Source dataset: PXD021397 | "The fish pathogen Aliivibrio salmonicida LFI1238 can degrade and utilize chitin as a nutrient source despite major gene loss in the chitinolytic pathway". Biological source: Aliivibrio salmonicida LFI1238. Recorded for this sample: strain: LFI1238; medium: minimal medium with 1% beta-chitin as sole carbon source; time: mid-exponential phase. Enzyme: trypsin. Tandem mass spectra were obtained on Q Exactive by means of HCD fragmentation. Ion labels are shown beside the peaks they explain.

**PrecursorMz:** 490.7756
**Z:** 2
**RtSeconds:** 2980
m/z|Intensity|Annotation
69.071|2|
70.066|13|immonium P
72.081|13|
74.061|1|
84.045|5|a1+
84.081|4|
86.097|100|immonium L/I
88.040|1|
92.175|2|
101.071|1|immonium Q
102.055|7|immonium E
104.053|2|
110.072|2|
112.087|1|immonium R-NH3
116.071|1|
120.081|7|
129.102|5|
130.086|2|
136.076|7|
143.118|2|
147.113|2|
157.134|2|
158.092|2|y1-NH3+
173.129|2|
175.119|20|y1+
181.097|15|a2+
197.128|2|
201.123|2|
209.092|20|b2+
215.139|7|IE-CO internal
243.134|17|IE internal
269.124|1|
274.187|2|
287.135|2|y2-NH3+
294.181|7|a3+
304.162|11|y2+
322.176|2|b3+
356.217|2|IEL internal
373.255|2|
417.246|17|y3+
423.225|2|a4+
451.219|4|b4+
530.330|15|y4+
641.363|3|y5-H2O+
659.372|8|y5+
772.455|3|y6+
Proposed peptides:
- (pyro)-QPIELLER	0.99
Modifications: cyclisation to pyroglutamate on the N-terminus; Formula: C44H73N11O14; Monoisotopic mass: 979.5338 Da; Mass error: +2.9 ppm; Matched intensity: 81%; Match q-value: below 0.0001; Source protein: TonB dependent receptor (VSAL_II0110, B6EQ93); Protein's organism: Aliivibrio salmonicida; Residues whose order the peaks leave open: Q1-P2